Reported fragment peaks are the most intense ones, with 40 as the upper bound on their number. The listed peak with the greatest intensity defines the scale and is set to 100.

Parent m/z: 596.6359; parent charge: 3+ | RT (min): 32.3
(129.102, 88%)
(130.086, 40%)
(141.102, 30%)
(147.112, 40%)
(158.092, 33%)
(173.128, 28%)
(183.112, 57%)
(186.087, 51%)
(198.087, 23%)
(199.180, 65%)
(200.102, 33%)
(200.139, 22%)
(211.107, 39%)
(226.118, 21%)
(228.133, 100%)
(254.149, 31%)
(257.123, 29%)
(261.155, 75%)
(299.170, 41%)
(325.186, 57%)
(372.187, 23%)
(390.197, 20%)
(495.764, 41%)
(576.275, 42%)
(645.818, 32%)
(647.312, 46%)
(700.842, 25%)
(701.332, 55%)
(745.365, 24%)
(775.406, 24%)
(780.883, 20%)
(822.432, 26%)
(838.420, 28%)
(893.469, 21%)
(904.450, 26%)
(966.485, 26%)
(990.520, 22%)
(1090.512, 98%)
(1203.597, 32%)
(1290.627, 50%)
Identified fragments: y1+ = 147.112 | y2+ = 261.155 | y3+ = 390.197 | y4+ = 576.275 | y5+ = 647.312 | y6+ = 775.406 | y7+ = 904.450 | y9+ = 1090.512 | y10+ = 1203.597 | y11+ = 1290.627 | y11++ = 645.818 | y13++ = 745.365 | y14++ = 780.883 | b2+ = 228.133 | b3+ = 299.170 | y1-H2O+ = 129.102 | y1-NH3+ = 130.086 | y3-H2O+ = 372.187 | y12-H2O++ = 700.842 | y12-NH3++ = 701.332 | b2-NH3+ = 211.107 | a2+ = 200.139 | internal-NA-CO = 158.092 | internal-NA = 186.087 | internal-AQ = 200.102 | internal-NAA = 257.123
Interpretation: INAAQSLGEEKAWENK (confident, 99%)
Mods: none; Monoisotopic mass: 1786.8850 Da; Precursor error: +0.5 ppm; Explained intensity: 70%; Backbone bonds with an ion: 12 of 15; Protein match: Mitochondrial phosphate carrier protein (PTTT1_LOCUS47326, A0A8J9SF90); Residues: 48-63; Precursor neutral mass: 1786.886 Da

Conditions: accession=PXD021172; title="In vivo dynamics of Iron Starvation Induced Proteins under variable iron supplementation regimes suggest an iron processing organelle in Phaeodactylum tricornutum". The sample comes from Phaeodactylum tricornutum. Experimental condition: material: cells. For digestion, trypsin was used. Spectra were acquired on Q Exactive Plus.